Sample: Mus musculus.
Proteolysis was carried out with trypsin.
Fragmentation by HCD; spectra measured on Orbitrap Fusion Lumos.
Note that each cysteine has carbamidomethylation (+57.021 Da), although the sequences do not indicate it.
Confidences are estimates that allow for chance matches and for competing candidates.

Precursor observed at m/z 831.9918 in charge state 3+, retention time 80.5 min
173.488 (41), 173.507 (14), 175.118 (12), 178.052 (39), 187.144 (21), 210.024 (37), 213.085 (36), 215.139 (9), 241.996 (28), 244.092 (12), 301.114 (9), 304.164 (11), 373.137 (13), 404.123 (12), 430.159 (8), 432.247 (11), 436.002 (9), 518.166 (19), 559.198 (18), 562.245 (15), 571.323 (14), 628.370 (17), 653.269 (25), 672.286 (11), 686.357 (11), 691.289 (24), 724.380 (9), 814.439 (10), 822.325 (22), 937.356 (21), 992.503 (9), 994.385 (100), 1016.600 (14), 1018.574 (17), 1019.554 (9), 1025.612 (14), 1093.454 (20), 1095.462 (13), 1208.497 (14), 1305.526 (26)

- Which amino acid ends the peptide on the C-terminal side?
  R, arginine.

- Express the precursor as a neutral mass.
  A neutral mass of 2492.954 Da follows from (m/z − 1.00728) × 3.

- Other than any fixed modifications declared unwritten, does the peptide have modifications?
  Nope.

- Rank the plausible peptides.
  DANEELNCQDPDVGDMEEEER
Match confidence: 0.99

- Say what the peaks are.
  175.118 y1; 304.164 y2; 562.245 y4; 691.289 y5; 822.325 y6; 937.356 y7; 994.385 y8; 1093.454 y9; 1208.497 y10; 1305.526 y11; 653.269 y11 2+; 301.114 b3; 430.159 b4; 559.198 b5; 672.286 b6; 213.085 internal DP; 244.092 internal NE; 373.137 internal NEE; 404.123 internal CQD; 518.166 internal NCQD

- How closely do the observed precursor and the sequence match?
  The m/z calculates to 831.9921, so the error is -0.3 ppm.

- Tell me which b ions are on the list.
  b3, b4, b5 and b6.